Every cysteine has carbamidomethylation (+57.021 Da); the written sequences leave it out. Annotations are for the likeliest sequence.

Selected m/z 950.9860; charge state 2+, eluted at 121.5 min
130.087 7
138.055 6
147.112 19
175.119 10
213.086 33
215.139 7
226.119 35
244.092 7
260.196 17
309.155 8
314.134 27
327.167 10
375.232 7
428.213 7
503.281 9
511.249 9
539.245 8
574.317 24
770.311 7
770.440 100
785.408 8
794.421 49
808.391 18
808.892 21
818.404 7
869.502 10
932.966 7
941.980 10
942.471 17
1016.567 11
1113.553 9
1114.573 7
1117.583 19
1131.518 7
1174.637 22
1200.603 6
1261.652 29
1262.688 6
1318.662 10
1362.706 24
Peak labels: {"y_7": 770.440, "y_15++": 794.421, "int. PQ": 226.119, "b_2": 213.086, "b_3": 314.134, "y_5": 574.317, "y_13": 1362.706, "y_11": 1174.637, "y_1": 147.112, "parent-NH3++": 942.471, "y_2": 260.196, "y_9": 1016.567, "y_8": 869.502, "int. TPQ": 327.167, "parent-H2O++": 941.980, "y_4": 503.281, "a_5": 511.249, "int. TPQ-H2O": 309.155, "y_15-H2O++": 785.408, "b_5": 539.245, "b_11": 1131.518, "y_1-NH3": 130.087, "int. TPQT": 428.213, "int. NE": 244.092}
Match: PDTPQTSGTFVPVANELK
Posterior probability: 99%
Molecular formula: C84H133N21O29
Calculated monoisotopic mass: 1899.9578 Da
Share of listed intensity explained: 73%
Backbone bonds with an ion: 11 of 17
From protein: Unconventional myosin-Id (MYO1D, O94832)
Position in protein: 832-849
Neutral mass: 1899.957 Da

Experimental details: Sampled organism(s): Homo sapiens. Sample details: material: colorectal tissue, microdissected cells (FFPE); clinical group: adenoma. Digested with trypsin. Fragmentation was done with HCD.